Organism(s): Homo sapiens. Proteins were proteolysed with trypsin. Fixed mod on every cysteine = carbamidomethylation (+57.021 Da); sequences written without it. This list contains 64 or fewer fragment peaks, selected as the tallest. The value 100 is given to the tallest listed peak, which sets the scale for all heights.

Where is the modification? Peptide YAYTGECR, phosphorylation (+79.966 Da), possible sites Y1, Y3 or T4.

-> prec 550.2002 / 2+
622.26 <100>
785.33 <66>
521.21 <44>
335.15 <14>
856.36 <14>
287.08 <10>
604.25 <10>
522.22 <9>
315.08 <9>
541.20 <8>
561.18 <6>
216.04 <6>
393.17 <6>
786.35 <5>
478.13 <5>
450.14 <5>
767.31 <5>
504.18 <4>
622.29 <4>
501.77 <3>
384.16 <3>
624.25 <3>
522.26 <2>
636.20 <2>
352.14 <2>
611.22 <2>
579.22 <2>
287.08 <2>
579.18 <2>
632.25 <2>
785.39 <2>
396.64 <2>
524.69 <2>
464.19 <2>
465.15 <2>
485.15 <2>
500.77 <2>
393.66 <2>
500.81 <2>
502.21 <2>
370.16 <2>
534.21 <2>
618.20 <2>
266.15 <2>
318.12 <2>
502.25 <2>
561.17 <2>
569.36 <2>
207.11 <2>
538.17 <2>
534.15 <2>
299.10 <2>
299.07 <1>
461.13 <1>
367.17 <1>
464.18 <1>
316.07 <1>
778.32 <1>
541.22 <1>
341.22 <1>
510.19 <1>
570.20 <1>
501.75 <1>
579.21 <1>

The signal assigned to b2 at 315.08, y6 at 785.33 and y7 at 856.36 is compatible with Y1 and not with Y3. For y5 at 622.26, y6 at 785.33 and y7 at 856.36, Y1 gives a match and placement on T4 gives none. Result: site Y1, Y(ph)AYTGECR.

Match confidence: very strong, 99%
Fragment assignments:
- 622.26: y5
- 785.33: y6
- 521.21: y4
- 335.15: y2
- 856.36: y7
- 287.08: a2
- 604.25: y5-H2O
- 315.08: b2
- 541.20: precursor-H2O^2
- 561.18: b4-H2O
- 216.04: a1
- 393.17: y6^2
- 478.13: b3
- 450.14: a3
- 767.31: y6-H2O
- 504.18: y4-NH3
- 384.16: y6-H2O^2
- 636.20: b5
- 579.18: b4
- 464.19: y3
- 618.20: b5-H2O
- 318.12: y2-NH3